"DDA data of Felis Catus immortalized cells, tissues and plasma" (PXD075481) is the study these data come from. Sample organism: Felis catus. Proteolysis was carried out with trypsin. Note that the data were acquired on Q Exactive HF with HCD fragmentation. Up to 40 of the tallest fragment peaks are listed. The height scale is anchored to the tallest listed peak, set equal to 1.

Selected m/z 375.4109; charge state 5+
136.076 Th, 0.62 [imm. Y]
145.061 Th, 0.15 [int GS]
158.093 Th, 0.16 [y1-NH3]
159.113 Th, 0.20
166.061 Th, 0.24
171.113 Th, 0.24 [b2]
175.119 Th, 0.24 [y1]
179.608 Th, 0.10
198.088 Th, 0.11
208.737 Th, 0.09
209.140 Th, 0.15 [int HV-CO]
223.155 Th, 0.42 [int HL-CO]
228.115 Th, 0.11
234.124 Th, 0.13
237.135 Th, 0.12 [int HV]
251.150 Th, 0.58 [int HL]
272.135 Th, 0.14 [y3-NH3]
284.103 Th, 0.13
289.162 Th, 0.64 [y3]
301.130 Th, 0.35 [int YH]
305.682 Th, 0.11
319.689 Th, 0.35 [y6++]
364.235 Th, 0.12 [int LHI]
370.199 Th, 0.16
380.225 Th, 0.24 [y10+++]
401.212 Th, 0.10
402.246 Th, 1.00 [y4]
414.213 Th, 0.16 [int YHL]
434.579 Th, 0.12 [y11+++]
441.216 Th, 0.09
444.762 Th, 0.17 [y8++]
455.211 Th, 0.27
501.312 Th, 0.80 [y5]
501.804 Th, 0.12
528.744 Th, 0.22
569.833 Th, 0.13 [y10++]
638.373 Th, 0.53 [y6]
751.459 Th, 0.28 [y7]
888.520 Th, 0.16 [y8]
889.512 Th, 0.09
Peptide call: LGSQSVYHLHIHVLGGR, probability 99%
PTMs: none | Elemental formula: C84H133N27O22 | Mass error: +3.3 ppm | Intensity explained: 78% | Backbone bonds with an ion: 10 of 16 | Observed mass: 1872.018 Da